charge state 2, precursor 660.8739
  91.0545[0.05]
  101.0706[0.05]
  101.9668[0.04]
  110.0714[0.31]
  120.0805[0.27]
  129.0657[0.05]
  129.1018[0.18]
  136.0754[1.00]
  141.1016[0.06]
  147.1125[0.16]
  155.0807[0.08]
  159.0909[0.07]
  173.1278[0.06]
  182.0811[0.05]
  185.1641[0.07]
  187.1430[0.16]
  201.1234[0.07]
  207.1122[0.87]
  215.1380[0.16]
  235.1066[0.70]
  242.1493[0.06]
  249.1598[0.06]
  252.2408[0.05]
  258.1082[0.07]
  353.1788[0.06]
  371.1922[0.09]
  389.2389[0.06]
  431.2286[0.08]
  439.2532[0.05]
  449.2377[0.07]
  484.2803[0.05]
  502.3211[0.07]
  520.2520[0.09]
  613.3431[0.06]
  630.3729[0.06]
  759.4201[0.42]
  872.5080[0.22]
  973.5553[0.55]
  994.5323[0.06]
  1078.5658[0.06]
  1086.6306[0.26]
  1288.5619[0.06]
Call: AYLTIEQLLEK
Assignment confidence: very high
Mods: none | Molecular formula: C61H101N13O19 | Theoretical neutral mass: 1319.7337 Da | Error: -0.3 ppm | Matched intensity: 76% | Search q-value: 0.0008 | Observed mass: 1319.733 Da
Peak identities: 101.0706 = imm. Q, 129.1018 = y1-H2O, 136.0754 = imm. Y, 147.1125 = y1, 187.1430 = int LT-CO, 207.1122 = a2, 215.1380 = int LT, 235.1066 = b2, 242.1493 = int QL, 258.1082 = int EQ, 353.1788 = int IEQ-H2O, 371.1922 = int IEQ, 389.2389 = y3, 431.2286 = b4-H2O, 449.2377 = b4, 502.3211 = y4, 630.3729 = y5, 759.4201 = y6, 872.5080 = y7, 973.5553 = y8, 1086.6306 = y9

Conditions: Peptides were generated by digestion with trypsin. The spectra were recorded on Q Exactive Plus.